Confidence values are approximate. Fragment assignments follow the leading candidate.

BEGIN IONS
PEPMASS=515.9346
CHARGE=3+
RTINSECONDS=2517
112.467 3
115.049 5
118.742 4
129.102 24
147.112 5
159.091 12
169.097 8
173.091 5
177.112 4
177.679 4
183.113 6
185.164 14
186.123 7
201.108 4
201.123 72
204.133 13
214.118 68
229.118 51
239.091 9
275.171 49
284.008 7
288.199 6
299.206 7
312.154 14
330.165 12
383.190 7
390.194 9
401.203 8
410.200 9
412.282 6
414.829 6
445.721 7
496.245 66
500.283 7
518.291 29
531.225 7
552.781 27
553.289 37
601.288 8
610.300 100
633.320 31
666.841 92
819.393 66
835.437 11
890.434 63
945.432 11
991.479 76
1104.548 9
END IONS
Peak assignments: y(1) at 147.11, y(2) at 204.13, y(3) at 275.17, y(4) at 390.19, y(5) at 518.29, y(6) at 633.32, y(7) at 819.39, y(7)(2+) at 410.20, y(8) at 890.43, y(8)(2+) at 445.72, y(9) at 991.48, y(9)(2+) at 496.25, y(10) at 1104.55, y(10)(2+) at 552.78, y(11)(2+) at 610.30, y(12)(2+) at 666.84, b(2) at 115.05, b(3) at 214.12, y(1)-H2O at 129.10, y(5)-H2O at 500.28, y(7)-H2O(2+) at 401.20, y(11)-H2O(2+) at 601.29, a(3) at 186.12, int. TA at 173.09, int. ID-CO at 201.12, int. ID at 229.12, int. DIT-H2O at 312.15, int. DIT at 330.17, imm. W at 159.09
Best candidate: GGVIDITAWDKDAGK
P(correct): 0.99
Other possibilities: none
Modified residues: none
Molecular formula: C68H108N18O23
Monoisotopic mass: 1544.7835 Da
Precursor error: -1.0 ppm
Intensity explained: 85%
Backbone bonds with an ion: 13 of 14
From protein: Multiple C2 and transmembrane domain-containing protein 1 (MCTP1, Q6DN14)
Location: 530-544
Measured neutral mass: 1544.782 Da
Residues the ladder does not order: none

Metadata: The biological source of the sample is Homo sapiens. Digestion was done with trypsin. Fragment ions were generated by HCD.